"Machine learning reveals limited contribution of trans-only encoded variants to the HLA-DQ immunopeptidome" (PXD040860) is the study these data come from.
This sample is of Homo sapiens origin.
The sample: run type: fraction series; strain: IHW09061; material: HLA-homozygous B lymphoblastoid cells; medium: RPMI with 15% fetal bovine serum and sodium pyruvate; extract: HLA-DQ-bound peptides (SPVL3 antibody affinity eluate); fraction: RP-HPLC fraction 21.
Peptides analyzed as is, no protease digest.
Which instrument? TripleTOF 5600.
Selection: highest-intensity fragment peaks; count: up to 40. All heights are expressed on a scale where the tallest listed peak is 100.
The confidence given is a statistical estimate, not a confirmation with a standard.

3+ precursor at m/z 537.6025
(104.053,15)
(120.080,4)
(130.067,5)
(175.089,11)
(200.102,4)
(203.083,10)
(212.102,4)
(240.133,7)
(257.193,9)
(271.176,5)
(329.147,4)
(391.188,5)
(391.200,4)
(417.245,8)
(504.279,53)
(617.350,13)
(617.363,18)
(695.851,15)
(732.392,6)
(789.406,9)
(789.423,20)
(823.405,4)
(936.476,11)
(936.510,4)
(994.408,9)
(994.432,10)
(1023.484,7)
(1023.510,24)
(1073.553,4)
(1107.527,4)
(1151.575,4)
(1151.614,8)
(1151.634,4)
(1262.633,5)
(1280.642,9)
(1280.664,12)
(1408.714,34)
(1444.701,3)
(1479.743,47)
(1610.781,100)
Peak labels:
- 417.245: y3
- 504.279: y4
- 617.363: y5
- 732.392: y6
- 789.406: y7
- 936.476: y8
- 1023.510: y9
- 1151.614: y10
- 1280.642: y11
- 1408.714: y12
- 203.083: b2
- 994.432: b9
- 1107.527: b10
- 271.176: y2-NH3
- 1262.633: y11-H2O
- 695.851: y12-H2O^2
- 329.147: b6-H2O^2
- 175.089: a2
- 1610.781: p
- 200.102: internal-AQ
- 104.053: immonium M
- 120.080: immonium F
Candidate peptides: {"MAQEKSFGDISERL": 0.99}
Elemental formula: C68H111N19O24S; Precursor error: +5.4 ppm; Matched intensity: 69%; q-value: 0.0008; Organism: Homo sapiens; Neutral mass: 1609.786 Da